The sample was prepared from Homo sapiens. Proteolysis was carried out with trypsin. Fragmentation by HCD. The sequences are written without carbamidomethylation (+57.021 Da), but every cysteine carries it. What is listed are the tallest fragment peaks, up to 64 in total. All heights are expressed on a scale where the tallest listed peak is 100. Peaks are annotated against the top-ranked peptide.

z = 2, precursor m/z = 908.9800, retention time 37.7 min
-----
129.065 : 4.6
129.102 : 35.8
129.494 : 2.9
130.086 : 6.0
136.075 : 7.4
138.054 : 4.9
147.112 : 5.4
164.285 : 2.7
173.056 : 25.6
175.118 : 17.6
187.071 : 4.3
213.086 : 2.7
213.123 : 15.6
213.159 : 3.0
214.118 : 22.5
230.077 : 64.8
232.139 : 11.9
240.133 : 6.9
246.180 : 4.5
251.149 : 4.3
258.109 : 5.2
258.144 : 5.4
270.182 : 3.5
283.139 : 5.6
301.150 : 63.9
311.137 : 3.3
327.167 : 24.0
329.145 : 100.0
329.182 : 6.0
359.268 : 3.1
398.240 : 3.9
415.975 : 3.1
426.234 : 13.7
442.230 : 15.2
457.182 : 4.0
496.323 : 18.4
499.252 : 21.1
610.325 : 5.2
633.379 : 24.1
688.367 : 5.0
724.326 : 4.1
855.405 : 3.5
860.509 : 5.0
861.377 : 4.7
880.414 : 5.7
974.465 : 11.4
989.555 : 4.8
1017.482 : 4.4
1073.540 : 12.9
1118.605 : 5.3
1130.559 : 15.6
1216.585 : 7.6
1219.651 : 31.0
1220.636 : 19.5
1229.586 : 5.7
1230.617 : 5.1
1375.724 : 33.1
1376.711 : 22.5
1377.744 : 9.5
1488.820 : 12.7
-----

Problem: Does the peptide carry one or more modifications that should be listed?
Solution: Yes - carbamylation on the N-terminus.

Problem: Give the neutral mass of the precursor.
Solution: Evaluating 2 × (m/z − 1.00728) gives 1815.945 Da.

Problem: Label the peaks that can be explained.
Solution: y1-H2O (129.102); y1-NH3 (130.086); y1 (147.112); b1 (173.056); int VI (213.159); b2 (230.077); int GVT-H2O (240.133); y2 (246.180); int HI (251.149); int EQ (258.109); int GVT (258.144); int GVI (270.182); a3 (301.150); b3-H2O (311.137); b3 (329.145); y3 (359.268); b4 (442.230); y4 (496.323); b5 (499.252); y10++ (610.325); y5 (633.379); y12++ (688.367); y7 (860.509); y8 (989.555); y9 (1118.605); y10 (1219.651); y12 (1375.724); y13 (1488.820)

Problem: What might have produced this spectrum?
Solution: [+43.0058]-EGVIGVTEEQVHHIVK
Chance of being right: 99%
Runners-up: -